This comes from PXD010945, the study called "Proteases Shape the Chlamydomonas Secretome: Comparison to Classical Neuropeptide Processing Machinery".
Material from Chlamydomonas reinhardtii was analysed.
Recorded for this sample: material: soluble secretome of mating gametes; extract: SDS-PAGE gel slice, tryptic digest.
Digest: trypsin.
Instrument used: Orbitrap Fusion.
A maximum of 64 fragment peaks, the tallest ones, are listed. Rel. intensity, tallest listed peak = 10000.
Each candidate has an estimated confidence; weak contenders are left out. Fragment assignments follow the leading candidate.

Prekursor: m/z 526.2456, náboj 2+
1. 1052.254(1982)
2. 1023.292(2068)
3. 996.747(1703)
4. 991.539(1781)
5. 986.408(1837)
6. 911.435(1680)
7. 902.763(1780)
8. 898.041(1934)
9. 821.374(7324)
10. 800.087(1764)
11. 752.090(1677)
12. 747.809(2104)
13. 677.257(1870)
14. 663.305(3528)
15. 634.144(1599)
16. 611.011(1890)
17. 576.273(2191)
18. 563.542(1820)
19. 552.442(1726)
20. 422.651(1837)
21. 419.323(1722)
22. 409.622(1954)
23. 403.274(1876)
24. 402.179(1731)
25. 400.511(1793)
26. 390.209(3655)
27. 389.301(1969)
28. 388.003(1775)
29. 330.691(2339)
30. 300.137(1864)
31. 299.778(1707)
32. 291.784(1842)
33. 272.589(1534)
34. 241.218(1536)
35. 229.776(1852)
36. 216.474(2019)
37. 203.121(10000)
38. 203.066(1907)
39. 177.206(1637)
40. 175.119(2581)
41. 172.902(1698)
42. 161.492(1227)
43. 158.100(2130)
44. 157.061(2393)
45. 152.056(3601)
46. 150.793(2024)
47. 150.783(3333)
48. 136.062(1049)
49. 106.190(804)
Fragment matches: 175.119 y1+; 203.121 a2+; 300.137 b3-H2O+; 390.209 y4+; 576.273 y6+; 663.305 y7+; 821.374 y9+
Proposed sequence: MVSASADGSAR (near certain, 99%)
Formula: C40H70N14O17S; Monoisotopic mass: 1050.4764 Da; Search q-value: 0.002; Residues whose order the peaks leave open: M1-V2, S3-A4, A6-D7, G8-A10